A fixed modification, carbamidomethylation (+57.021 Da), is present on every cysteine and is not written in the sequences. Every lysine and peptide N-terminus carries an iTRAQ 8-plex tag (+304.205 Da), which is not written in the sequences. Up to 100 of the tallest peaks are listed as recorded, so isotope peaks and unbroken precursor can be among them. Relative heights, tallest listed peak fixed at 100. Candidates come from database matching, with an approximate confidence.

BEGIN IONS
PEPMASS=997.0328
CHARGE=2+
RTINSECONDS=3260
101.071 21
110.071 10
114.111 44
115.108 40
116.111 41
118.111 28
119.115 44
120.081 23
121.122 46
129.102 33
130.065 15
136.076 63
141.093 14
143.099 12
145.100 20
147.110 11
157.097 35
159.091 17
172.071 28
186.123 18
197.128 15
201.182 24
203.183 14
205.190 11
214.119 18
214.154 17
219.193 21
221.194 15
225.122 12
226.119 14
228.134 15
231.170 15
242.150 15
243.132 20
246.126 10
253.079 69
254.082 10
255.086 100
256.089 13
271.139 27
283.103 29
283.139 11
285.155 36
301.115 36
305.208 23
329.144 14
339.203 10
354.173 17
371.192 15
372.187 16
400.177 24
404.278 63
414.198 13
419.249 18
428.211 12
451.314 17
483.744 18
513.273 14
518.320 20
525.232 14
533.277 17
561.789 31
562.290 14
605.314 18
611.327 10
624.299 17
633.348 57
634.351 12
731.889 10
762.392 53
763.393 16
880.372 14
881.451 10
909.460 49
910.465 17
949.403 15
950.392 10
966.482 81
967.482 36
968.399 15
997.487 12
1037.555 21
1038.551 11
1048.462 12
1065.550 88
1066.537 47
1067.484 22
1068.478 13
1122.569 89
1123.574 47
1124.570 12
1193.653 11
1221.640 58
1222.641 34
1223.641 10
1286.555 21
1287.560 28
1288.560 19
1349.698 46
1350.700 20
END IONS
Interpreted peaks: 1122.569 b8, 1065.550 b7, 966.482 b6, 404.278 b1, 1221.640 b9, 633.348 b3, 762.392 b4, 909.460 b5, 1123.574 b8+i, 1349.698 b10, 121.122 tag reporter, 114.111 tag reporter, 119.115 tag reporter, 116.111 tag reporter, 115.108 tag reporter, 301.115 internal-EGN, 967.482 b6+i, 285.155 internal-GVQ, 1222.641 b9+i, 283.103 internal-EGN-H2O, 118.111 tag reporter, 271.139 internal-GNV, 101.071 imm(Q), 1037.555 a7, 518.320 b2, 1350.700 b10+i, 214.119 internal-GVG, 910.465 b5+i, 763.393 b4+i, 371.192 internal-QIE, 231.170 y2, 414.198 internal-IEGN, 428.211 internal-QIEG, 634.351 b3+i, 1124.570 b8+2i, 1038.551 a7+i, 1223.641 b9+2i
Candidate peptides: {"VNDEFGVGVQIEGNVL": "99%"}
Mods: only the fixed ones; Calculated mass: 1992.0471 Da; Precursor error: +2.0 ppm; Intensity explained: 51%; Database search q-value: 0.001; From protein: Putative basement membrane-specific heparan sulfate proteoglycan core protein isoform X11 (C7M84_005268, A0A3R7SUV3); Location: 943-958; Peptide ends: one end was not made by the enzyme; Order not shown by the fragments: I11-N14, V15-L16

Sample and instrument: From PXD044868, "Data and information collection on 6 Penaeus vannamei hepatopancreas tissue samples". Biological source: Penaeus vannamei. Experimental condition: material: hepatopancreas; treatment: white spot syndrome virus infection; time: 12 h post infection. Enzyme: trypsin. For these measurements the instrument was Q Exactive HF.